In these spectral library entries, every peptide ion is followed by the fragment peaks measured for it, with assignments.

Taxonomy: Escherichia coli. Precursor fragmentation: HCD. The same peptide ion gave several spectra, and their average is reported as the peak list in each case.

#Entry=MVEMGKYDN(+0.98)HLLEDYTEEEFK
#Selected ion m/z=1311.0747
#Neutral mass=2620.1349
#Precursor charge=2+
#mz, relative abundance, annotation
203.12, 50, a2
231.12, 38, b2
244.13, 29, 
294.18, 44, y2
360.16, 62, b3
405.21, 29, y3-H2O
423.22, 23, y3
552.27, 35, y4
656.36, 25, 
657.37, 28, 
782.35, 25, y6
839.37, 25, b7
922.47, 27, 
933.55, 24, 
945.42, 42, y7
946.42, 49, y7 13C
1060.45, 28, y8
1066.49, 34, 
1132.02, 42, 
1165.01, 39, 
1189.48, 31, y9
1196.56, 40, 
1206.52, 23, b10
1210.19, 23, 
1293.61, 25, 
1294.60, 30, 
1302.58, 100, y10
1319.61, 31, b11
1320.60, 32, b11 13C
1415.67, 27, y11
1416.66, 38, y11 13C
1432.70, 24, b12
1433.69, 32, b12 13C
1562.73, 26, 
1667.78, 37, y13
1676.76, 29, b14
1677.75, 38, b14 13C
1783.78, 33, 
1945.86, 29, y15
1946.87, 43, y15 13C
//
Reliability: confident